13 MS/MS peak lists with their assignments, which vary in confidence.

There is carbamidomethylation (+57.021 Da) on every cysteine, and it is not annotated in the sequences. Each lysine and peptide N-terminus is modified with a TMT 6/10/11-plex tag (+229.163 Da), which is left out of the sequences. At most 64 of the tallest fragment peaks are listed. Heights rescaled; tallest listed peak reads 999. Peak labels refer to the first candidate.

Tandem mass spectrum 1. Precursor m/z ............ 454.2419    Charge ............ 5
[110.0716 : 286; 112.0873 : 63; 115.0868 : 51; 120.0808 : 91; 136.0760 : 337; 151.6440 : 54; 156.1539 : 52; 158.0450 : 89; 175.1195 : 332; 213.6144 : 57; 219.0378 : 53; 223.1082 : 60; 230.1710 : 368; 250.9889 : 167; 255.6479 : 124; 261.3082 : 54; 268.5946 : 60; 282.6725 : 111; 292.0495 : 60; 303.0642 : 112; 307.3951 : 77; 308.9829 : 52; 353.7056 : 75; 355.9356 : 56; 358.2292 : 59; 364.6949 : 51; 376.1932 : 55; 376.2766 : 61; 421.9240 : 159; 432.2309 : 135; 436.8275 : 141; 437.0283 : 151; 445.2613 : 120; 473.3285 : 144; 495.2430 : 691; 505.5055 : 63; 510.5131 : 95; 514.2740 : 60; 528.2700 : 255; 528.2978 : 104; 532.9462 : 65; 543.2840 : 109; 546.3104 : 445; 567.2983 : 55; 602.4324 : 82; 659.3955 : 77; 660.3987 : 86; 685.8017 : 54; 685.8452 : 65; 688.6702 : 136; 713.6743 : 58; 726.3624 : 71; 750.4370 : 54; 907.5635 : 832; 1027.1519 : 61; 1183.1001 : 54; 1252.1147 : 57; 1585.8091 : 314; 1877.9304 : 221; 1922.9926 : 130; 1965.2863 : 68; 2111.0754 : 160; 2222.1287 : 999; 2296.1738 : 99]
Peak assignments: no ion series assigned
Peptide: no reliable match

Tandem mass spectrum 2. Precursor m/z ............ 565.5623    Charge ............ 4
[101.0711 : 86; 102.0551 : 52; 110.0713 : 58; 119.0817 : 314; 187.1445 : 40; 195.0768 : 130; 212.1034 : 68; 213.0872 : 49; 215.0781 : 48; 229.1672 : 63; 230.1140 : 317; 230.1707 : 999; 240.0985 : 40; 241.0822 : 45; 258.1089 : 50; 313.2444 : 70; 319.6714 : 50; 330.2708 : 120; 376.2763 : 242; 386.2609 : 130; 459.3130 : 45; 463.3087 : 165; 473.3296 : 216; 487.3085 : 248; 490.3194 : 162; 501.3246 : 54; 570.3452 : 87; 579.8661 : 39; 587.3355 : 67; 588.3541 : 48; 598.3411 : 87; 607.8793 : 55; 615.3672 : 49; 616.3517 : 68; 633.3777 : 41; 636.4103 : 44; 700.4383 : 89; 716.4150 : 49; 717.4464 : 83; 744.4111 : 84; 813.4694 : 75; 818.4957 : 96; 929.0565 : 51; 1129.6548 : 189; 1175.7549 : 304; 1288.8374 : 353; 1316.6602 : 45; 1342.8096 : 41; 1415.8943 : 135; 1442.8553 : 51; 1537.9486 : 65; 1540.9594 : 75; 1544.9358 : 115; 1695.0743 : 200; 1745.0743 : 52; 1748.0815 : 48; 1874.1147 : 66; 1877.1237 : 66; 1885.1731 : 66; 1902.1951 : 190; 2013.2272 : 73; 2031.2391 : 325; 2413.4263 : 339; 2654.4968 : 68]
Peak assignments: y1 +K 376.2763; y2 +P 473.3296; b3 +SLA 501.3246; b4 +S 588.3541; b7 +PAG 813.4694; y10-NH3 1316.6602; b4-H2O 570.3452; Imm-Q 101.0711; Imm-H 110.0713; intact tag 230.1707
Peptide: SLASPAGLQDGSAQHHPK
Assignment confidence: 0.90
Mass error: +1.2 ppm

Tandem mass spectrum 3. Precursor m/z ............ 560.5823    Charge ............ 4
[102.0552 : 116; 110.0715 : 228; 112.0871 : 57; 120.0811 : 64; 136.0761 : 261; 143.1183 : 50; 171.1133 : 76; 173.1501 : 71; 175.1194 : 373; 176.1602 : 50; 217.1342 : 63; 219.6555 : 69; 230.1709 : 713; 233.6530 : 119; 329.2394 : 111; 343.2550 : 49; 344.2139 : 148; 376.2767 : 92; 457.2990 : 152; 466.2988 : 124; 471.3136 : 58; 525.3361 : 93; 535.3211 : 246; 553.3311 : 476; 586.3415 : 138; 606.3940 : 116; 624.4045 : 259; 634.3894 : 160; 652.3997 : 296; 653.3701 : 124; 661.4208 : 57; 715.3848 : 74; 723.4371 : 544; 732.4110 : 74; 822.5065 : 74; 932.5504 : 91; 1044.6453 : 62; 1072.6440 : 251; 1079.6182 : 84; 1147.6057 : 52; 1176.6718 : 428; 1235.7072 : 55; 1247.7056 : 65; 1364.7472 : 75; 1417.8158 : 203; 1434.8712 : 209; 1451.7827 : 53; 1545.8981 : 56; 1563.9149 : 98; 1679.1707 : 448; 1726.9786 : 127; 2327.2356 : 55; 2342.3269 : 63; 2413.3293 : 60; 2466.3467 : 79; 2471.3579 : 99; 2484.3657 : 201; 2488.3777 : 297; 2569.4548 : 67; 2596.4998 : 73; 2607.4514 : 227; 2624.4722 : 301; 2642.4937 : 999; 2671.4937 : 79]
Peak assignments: no ion series assigned
Peptide: none found

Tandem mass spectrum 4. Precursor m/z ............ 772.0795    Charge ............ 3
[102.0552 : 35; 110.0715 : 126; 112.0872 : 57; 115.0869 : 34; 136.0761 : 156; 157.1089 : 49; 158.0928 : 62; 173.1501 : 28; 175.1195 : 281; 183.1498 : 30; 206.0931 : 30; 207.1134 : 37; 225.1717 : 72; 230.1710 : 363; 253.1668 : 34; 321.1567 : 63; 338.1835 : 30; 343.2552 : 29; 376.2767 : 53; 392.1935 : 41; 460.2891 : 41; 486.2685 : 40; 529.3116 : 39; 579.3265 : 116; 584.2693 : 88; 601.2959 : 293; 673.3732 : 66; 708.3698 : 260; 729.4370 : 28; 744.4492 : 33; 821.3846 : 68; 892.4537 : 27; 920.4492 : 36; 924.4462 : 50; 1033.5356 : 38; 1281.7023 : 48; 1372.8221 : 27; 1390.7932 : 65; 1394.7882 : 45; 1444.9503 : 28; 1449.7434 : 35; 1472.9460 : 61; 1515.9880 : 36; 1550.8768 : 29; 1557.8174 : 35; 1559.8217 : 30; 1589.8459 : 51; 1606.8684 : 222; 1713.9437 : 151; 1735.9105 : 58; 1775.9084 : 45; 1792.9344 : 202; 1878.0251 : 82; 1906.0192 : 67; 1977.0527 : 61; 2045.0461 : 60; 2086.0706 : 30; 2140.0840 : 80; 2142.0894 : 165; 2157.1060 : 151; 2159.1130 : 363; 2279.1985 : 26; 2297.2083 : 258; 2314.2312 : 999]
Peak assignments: y1 +R 175.1195; y2 +Y 338.1835; y4 +LQ 579.3265; y5 +E 708.3698; y14^2+ 892.4537; b7^2+ 529.3116; b12 1606.8684; b13 +E 1735.9105; b15 +LQ 1977.0527; b16 +Y 2140.0840; y1-H2O 157.1089; y1-NH3 158.0928; y2-NH3 321.1567; b12-NH3 1589.8459; prec 2314.2312; Imm-E 102.0552; Imm-R-NH3 112.0872; Imm-Y 136.0761; intact tag 230.1710
Peptide: DVSVRRDAPAFYELQYR
Assignment confidence: 0.25

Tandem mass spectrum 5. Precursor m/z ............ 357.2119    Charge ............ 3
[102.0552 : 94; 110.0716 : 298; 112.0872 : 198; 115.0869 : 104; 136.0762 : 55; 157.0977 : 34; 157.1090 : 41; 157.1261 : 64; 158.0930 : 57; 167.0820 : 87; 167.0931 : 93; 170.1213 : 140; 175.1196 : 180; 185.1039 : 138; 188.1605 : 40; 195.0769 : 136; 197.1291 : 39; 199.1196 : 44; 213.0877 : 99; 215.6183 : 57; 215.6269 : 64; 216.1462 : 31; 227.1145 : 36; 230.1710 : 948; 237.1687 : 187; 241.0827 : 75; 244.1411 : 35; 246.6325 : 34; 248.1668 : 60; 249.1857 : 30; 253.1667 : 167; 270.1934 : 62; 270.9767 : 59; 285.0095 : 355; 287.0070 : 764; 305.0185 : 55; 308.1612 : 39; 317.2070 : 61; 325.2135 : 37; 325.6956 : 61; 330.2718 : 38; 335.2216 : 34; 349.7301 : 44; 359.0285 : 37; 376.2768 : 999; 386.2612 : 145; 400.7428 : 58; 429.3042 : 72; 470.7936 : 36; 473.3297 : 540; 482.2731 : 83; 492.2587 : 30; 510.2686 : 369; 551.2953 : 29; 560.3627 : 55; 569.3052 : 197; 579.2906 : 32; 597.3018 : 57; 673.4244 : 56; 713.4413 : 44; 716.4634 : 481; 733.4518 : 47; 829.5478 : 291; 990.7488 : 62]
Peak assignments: no ion series assigned
Peptide: unknown

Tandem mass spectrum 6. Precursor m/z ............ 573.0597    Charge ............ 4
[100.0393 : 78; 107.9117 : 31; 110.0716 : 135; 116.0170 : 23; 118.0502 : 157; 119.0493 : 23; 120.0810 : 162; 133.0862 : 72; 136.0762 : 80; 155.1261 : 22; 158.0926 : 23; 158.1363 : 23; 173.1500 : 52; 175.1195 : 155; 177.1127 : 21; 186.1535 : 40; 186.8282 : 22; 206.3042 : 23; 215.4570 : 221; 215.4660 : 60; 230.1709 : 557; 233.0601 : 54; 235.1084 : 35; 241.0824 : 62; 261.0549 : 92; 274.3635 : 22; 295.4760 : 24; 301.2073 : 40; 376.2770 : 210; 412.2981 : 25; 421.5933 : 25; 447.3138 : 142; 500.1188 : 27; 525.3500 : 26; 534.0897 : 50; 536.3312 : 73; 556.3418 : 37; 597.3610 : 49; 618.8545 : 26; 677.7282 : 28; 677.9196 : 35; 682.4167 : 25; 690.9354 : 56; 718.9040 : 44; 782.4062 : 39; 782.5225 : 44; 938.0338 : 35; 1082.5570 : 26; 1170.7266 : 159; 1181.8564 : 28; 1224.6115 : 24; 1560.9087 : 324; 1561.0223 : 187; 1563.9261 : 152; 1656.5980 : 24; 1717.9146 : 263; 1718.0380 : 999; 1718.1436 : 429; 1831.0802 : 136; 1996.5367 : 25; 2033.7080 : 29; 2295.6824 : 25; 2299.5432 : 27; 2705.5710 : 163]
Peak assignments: no ion series assigned
Peptide: unidentified

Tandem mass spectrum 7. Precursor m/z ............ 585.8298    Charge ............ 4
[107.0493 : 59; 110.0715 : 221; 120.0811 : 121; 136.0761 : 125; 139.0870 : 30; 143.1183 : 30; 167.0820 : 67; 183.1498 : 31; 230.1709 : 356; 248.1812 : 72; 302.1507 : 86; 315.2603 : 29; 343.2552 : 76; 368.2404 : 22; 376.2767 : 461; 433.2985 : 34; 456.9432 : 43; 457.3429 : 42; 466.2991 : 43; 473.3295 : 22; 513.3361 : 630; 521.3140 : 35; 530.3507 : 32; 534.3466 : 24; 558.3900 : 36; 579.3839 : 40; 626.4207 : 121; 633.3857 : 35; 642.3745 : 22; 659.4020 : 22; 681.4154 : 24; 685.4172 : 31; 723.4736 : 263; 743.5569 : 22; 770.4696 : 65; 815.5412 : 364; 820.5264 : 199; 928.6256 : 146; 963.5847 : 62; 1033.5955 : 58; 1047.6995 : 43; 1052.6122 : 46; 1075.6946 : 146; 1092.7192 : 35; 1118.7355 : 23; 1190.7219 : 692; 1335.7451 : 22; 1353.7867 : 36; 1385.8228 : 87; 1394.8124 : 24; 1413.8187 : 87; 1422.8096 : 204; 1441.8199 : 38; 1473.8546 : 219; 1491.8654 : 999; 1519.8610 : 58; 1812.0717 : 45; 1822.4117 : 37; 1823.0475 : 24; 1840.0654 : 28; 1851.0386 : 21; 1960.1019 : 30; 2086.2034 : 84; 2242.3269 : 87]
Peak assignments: no ion series assigned
Peptide: no confident match

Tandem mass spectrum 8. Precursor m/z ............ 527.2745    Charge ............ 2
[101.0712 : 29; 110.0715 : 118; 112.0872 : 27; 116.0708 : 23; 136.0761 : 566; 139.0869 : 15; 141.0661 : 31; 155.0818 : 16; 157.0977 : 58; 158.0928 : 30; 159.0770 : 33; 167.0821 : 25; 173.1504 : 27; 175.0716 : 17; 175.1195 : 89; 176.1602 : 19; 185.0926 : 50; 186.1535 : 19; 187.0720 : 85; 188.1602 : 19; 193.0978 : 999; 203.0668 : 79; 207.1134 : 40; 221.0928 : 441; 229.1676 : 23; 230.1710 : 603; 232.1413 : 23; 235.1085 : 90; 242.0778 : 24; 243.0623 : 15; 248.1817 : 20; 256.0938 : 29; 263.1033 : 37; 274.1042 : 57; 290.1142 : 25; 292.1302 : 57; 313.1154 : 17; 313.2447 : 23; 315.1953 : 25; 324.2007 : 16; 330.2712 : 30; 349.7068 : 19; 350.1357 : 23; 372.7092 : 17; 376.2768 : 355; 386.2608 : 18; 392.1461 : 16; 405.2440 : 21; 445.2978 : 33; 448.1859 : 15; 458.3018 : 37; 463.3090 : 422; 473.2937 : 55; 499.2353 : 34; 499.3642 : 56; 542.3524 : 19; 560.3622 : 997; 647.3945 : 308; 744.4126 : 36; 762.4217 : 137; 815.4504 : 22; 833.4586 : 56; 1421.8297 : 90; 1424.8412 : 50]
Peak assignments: no ion series assigned
Peptide: unidentified

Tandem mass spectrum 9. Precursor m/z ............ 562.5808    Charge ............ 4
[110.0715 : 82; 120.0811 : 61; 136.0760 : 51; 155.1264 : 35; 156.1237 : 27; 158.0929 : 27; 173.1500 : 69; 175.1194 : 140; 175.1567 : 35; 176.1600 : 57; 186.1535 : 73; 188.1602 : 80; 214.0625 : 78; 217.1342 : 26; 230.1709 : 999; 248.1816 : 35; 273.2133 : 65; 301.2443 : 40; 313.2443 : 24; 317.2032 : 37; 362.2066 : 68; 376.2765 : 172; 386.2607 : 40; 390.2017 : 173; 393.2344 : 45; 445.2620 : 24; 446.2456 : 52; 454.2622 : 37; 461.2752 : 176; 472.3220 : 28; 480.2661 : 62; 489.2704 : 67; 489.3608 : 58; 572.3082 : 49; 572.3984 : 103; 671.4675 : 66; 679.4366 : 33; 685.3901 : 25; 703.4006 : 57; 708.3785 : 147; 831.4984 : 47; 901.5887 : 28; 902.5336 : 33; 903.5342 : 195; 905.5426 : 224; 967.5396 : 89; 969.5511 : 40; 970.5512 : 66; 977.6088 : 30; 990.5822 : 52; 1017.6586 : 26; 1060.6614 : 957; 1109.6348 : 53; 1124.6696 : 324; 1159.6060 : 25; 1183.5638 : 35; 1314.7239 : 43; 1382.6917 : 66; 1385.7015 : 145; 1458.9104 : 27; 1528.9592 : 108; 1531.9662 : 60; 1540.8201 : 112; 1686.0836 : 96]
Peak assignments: no ion series assigned
Peptide: no reliable match

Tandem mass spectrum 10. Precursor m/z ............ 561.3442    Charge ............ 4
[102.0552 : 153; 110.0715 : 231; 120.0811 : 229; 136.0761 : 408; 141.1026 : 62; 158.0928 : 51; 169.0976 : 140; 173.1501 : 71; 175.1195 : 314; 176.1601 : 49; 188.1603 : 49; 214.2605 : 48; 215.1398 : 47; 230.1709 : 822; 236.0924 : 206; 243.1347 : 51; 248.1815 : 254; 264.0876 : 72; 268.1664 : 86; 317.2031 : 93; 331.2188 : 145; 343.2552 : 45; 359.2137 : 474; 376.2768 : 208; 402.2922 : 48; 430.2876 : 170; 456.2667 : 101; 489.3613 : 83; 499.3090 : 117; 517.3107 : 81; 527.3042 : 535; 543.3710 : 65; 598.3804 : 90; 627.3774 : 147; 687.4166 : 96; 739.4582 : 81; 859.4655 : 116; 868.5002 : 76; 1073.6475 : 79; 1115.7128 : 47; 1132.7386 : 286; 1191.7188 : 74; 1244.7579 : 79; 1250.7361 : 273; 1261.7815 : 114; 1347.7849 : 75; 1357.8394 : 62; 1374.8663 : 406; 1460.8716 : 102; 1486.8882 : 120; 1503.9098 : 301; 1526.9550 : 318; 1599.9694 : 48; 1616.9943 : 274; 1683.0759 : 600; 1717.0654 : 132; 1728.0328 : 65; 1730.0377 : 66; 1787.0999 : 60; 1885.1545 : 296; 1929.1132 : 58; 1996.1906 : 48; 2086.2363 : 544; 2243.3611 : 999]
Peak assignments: y1 +R 175.1195; y5 1132.7386; y6 +E 1261.7815; y7 +L 1374.8663; y8 +E 1503.9098; y9 +L 1616.9943; y11 +AV 1787.0999; b1 +E 359.2137; b2 +P 456.2667; b3 +A 527.3042; b5 +VL 739.4582; b6 +E 868.5002; y1-NH3 158.0928; y5-NH3 1115.7128; y6-NH3 1244.7579; y7-NH3 1357.8394; y8-NH3 1486.8882; y9-NH3 1599.9694; a1 331.2188; a3 499.3090; internal PAV 268.1664; Imm-E 102.0552; intact tag 230.1709
Peptide: EPAVLELEGKKWR
Assignment confidence: 0.99
Mass error: +1.0 ppm

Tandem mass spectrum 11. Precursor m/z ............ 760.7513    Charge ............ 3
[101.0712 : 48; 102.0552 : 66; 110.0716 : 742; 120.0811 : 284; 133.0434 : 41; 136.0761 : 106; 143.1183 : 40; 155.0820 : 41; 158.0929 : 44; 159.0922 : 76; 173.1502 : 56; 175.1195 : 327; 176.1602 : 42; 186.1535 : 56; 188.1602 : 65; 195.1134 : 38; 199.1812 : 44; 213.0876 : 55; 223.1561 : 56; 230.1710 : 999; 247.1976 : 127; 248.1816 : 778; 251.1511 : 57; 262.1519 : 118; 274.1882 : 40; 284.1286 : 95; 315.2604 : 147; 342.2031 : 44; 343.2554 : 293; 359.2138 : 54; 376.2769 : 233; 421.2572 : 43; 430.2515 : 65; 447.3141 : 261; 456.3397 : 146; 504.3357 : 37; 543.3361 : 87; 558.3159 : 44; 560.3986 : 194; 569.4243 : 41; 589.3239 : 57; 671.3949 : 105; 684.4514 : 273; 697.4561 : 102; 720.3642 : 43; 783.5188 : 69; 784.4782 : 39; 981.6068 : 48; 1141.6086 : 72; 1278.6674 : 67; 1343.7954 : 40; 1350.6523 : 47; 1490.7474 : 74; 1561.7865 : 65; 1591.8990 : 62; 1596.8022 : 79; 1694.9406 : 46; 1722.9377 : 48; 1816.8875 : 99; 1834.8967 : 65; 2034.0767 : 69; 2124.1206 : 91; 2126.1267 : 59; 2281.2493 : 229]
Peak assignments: no ion series assigned
Peptide: none found

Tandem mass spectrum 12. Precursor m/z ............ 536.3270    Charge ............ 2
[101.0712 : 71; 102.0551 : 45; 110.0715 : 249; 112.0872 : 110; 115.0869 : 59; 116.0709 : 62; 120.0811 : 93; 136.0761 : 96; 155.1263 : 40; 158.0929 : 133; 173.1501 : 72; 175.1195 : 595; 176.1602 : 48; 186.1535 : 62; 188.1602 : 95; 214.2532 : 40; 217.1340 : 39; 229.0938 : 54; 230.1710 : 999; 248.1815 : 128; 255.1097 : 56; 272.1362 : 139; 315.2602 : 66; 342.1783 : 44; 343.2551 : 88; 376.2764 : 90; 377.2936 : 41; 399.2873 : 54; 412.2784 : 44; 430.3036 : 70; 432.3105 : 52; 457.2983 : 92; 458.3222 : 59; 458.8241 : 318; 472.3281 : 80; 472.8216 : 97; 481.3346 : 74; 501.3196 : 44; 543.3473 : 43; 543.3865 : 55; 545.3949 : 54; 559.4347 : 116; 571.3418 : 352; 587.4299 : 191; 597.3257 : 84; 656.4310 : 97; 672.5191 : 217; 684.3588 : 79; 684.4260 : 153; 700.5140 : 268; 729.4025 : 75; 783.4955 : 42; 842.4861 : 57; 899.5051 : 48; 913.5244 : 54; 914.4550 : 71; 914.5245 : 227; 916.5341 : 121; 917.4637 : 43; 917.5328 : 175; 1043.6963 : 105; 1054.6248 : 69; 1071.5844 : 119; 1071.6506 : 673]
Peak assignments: y1 +R 175.1195; y4 +IVN 501.3196; y6 +NN 729.4025; b1 +L 343.2551; b2 +N 457.2983; b3 +N 571.3418; b4 +I 684.4260; b5 +V 783.4955; y1-NH3 158.0929; y2-NH3 272.1362; a1 315.2602; a3 543.3473; a4 656.4310; prec 1071.6506; internal NNI 342.1783; Imm-R-NH3 112.0872; intact tag 230.1710
Peptide: LNNIVNR
Assignment confidence: 0.80

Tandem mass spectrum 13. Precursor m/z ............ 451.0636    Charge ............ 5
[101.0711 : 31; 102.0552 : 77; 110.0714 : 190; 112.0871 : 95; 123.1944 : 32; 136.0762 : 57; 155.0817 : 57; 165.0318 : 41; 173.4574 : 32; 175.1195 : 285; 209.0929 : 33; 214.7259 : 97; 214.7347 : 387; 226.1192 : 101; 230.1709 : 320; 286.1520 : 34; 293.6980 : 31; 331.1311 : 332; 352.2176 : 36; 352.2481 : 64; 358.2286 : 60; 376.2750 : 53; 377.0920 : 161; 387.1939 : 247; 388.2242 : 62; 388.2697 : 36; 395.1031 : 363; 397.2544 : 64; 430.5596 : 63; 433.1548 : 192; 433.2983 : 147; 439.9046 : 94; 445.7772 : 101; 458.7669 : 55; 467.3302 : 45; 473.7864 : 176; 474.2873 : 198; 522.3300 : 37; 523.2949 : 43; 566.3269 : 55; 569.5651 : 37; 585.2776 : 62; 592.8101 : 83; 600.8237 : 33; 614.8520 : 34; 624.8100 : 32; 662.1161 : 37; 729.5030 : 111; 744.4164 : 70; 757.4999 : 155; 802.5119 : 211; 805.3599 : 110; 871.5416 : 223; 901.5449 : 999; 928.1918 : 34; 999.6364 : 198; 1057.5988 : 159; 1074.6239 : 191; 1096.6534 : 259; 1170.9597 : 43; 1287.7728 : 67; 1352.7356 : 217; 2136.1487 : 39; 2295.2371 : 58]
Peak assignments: no ion series assigned
Peptide: not identified

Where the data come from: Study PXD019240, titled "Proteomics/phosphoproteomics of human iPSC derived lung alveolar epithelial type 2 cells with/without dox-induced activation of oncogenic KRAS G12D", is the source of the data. Material from Homo sapiens was analysed. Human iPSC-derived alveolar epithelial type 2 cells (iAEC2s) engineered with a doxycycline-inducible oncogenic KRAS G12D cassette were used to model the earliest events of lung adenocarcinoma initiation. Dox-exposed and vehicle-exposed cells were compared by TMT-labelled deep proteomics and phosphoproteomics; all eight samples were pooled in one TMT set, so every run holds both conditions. The digest was prepared with trypsin. MS instrument: Q Exactive HF-X. Note that fragments of known charge are reported as if singly charged.